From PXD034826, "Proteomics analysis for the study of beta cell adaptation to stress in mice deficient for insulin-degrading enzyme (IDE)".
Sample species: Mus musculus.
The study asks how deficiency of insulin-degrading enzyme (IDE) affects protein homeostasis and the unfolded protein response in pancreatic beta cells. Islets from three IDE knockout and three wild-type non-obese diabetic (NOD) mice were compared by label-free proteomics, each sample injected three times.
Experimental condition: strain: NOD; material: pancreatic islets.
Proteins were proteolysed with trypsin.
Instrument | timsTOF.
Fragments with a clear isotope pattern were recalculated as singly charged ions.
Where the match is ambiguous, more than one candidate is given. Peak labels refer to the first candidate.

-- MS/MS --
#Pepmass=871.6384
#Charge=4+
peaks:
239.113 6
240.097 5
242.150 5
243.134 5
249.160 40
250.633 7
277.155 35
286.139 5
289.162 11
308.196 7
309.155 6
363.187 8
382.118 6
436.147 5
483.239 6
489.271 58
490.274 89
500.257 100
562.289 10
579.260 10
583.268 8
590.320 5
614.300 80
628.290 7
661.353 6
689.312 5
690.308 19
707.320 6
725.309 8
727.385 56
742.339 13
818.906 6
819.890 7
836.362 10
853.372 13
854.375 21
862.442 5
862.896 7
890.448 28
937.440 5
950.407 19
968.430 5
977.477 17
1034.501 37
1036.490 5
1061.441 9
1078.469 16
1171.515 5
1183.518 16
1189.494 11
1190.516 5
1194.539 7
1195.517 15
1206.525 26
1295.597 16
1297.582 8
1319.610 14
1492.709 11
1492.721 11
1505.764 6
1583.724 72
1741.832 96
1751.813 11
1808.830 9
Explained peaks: no assignments
First choice: no peptide assigned
Observed mass: 3482.524 Da